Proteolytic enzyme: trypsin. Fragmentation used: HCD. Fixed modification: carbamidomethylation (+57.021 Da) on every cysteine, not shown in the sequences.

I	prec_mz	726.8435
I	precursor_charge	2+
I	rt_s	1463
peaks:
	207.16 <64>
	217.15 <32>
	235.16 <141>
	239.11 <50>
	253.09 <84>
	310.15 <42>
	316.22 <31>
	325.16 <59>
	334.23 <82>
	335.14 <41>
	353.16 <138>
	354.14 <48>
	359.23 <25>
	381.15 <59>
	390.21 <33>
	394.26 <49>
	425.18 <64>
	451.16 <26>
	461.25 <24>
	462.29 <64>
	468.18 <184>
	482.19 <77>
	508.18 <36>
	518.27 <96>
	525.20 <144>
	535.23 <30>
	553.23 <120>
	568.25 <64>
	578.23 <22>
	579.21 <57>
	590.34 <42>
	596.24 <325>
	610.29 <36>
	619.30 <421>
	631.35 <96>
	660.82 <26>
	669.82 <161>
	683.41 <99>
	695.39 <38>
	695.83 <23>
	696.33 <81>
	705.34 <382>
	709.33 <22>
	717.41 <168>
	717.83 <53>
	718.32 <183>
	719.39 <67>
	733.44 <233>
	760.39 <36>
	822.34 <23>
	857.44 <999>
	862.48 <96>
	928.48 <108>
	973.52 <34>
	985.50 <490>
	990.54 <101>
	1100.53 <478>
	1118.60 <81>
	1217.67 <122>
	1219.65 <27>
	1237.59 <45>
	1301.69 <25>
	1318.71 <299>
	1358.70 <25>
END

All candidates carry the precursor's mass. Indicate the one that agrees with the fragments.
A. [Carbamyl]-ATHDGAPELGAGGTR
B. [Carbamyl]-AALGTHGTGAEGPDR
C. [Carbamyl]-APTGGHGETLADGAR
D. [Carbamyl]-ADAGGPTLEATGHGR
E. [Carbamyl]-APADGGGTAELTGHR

A, which is [Carbamyl]-ATHDGAPELGAGGTR.

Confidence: 99%
Interpreted peaks: y4 = 390.21, y5 = 461.25, y6 = 518.27, y7 = 631.35, y8 = 760.39, y9 = 857.44, y10 = 928.48, y11 = 985.50, y12 = 1100.53, y13 = 1237.59, y13^2 = 619.30, y14^2 = 669.82, b3 = 353.16, b4 = 468.18, b5 = 525.20, b6 = 596.24, y13-H2O^2 = 610.29, y14-H2O^2 = 660.82, b3-H2O = 335.14, b6-H2O = 578.23, a3 = 325.16, a6 = 568.25, p-H2O^2 = 717.83, TH internal = 239.11, HD internal = 253.09, HDGA internal = 381.15